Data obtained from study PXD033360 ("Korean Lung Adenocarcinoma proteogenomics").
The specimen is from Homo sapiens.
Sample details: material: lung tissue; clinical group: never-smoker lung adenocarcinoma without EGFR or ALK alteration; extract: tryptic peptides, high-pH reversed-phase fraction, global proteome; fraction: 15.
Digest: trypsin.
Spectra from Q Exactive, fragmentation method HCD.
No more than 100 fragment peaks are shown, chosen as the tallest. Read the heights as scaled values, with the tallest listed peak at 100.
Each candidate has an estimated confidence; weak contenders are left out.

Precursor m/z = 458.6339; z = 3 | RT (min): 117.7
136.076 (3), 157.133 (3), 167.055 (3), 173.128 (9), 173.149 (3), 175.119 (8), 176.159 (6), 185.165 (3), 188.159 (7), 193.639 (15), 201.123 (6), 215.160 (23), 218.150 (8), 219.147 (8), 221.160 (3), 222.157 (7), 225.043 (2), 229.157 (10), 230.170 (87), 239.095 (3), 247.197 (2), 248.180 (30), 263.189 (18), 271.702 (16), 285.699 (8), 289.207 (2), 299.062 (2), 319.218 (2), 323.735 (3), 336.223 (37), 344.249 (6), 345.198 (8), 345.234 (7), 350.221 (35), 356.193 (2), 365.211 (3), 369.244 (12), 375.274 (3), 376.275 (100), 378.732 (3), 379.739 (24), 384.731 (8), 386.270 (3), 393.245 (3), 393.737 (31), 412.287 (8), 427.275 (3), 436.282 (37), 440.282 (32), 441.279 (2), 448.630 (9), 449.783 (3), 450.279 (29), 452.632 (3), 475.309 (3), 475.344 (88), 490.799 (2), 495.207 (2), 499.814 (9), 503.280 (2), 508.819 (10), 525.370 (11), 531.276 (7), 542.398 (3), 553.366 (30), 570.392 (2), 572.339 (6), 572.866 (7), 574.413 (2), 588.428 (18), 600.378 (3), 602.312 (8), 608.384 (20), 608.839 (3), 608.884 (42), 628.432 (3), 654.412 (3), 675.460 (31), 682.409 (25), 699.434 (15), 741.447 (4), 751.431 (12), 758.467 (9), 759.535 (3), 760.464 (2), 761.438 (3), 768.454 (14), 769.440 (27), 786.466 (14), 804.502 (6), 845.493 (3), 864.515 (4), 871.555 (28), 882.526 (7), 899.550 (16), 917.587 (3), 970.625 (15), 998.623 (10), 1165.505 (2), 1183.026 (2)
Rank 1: (tmt)-RAIESLVK(tmt)
Certainty: confident, 99%
Modifications: a TMT 6/10/11-plex tag on the N-terminus and a TMT 6/10/11-plex tag on K8 | Formula: C56[13C]8H114N14[15N]2O16 | Calculated monoisotopic mass: 1372.8808 Da | Error: -0.7 ppm | Backbone bonds with an ion: 7 of 7 | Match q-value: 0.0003
Assigned peaks: {"173.13": "internal-SL-CO", "193.64": "b1++", "201.12": "internal-SL", "229.16": "b2++", "230.17": "whole tag", "285.70": "b3++", "350.22": "b4++", "376.28": "y1", "384.73": "b5-H2O++", "386.27": "b1", "393.74": "b5++", "440.28": "b2-NH3", "450.28": "b6++", "452.63": "parent-H2O+++", "475.34": "y2", "499.81": "b7++", "542.40": "a3", "553.37": "b3-NH3", "570.39": "b3", "588.43": "y3", "675.46": "y4", "682.41": "b4-NH3", "699.43": "b4", "758.47": "a5", "768.45": "b5-H2O", "769.44": "b5-NH3", "786.47": "b5", "804.50": "y5", "871.56": "a6", "882.53": "b6-NH3", "899.55": "b6", "917.59": "y6", "970.63": "a7", "998.62": "b7"}